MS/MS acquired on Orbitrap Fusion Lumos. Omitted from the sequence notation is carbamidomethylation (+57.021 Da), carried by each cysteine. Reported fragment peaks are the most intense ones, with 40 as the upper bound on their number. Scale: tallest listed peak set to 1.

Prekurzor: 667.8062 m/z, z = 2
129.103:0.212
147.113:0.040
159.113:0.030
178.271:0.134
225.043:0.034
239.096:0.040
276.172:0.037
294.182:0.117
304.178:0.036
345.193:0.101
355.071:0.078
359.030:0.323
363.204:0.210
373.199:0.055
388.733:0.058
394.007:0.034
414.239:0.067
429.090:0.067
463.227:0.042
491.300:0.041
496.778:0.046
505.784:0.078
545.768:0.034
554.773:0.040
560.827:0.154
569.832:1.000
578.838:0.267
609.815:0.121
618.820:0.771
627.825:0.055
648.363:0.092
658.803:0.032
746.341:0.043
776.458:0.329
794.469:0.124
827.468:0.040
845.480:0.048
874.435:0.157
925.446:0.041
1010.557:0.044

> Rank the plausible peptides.
RFS(ph)FKKS(ph)FK - 0.99

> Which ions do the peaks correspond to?
147.11	y1
294.18	y2
304.18	b2
746.34	b5
874.44	b6
129.10	y1-H2O
276.17	y2-H2O
363.20	y3-H3PO4
491.30	y4-H3PO4
373.20	b3-H3PO4
648.36	b5-H3PO4
776.46	b6-H3PO4
388.73	b6-H3PO4++
545.77	b8-H3PO4++
618.82	precursor-H3PO4++
658.80	precursor-H2O++

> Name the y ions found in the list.
y1 and y2.